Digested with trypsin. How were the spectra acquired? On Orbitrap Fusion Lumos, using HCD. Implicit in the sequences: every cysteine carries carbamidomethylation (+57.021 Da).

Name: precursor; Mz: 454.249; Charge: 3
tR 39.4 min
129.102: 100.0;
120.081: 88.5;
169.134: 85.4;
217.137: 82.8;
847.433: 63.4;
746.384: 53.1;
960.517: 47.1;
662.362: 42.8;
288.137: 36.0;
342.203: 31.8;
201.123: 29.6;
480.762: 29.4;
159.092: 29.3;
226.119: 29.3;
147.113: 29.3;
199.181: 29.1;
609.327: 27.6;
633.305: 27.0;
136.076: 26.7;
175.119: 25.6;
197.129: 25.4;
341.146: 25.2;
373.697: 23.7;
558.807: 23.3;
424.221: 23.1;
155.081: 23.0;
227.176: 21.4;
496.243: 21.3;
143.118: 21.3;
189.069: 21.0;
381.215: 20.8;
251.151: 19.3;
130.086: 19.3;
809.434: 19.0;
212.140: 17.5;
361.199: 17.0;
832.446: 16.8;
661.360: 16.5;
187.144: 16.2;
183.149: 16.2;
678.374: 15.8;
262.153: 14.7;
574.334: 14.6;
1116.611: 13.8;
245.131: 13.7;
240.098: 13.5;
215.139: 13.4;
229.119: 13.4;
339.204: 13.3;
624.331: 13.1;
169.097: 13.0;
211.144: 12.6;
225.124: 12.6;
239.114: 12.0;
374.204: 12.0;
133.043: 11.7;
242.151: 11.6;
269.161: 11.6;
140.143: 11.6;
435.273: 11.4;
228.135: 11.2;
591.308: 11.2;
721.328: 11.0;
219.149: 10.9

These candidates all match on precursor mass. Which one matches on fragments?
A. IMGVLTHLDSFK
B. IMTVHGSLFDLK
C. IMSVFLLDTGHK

Answer: A
Tally of matched b and y ions: 14 for A, 5 for B and 5 for C.

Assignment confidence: 99%
Peak identities: 147.113 y1; 381.215 y3; 496.243 y4; 609.327 y5; 746.384 y6; 373.697 y6^2; 847.433 y7; 424.221 y7^2; 960.517 y8; 480.762 y8^2; 1116.611 y10; 558.807 y10^2; 624.331 y11^2; 245.131 b2; 129.102 y1-18; 130.086 y1-17; 217.137 a2; 288.137 int. MGV; 120.081 imm. F